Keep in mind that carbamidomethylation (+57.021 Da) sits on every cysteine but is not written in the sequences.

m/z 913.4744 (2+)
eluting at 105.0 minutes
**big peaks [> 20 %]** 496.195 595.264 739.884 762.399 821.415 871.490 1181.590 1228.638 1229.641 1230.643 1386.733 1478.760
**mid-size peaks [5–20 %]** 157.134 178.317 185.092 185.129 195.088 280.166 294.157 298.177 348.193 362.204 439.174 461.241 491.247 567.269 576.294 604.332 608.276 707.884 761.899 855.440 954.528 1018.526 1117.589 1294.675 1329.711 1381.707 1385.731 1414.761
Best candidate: ALYPSIYM[Oxidation]PAVLEGTGK
Estimated probability: 0.99
Modifications: oxidation on M8 | Formula: C84H132N18O25S | Share of listed intensity explained: 50% | Backbone bonds with an ion: 10 of 16 | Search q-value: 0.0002 | From protein: Hyaluronidase-1 (HYAL1, Q12794) | Protein positions: 241-257 | Measured neutral mass: 1824.934 Da | Order taken from the database: A1-L2, P9-V11, G14-K17
Fragment assignments:
a2 157.134
b2 185.129
int(PSI-H2O) 280.166
int(PSI) 298.177
b3 348.193
y4 362.204
int(LYPS) 461.241
y5 491.247
y6 604.332
int(PSIYM[Oxidation]) 608.276
y14-CH4SO²⁺ 707.884
y14²⁺ 739.884
y15²⁺ 821.415
y9 871.490
y10-CH4SO 954.528
y10 1018.526
y11-CH4SO 1117.589
y11 1181.590
y12 1294.675
y13 1381.707
y14-CH4SO 1414.761
y14 1478.760

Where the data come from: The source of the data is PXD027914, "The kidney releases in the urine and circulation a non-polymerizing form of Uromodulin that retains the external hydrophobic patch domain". The material is from Homo sapiens. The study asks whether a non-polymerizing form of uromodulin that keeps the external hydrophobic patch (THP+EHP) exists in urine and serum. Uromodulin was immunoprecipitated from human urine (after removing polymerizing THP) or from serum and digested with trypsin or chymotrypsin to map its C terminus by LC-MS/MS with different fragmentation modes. Digestion protease: trypsin. Spectra were acquired by HCD fragmentation.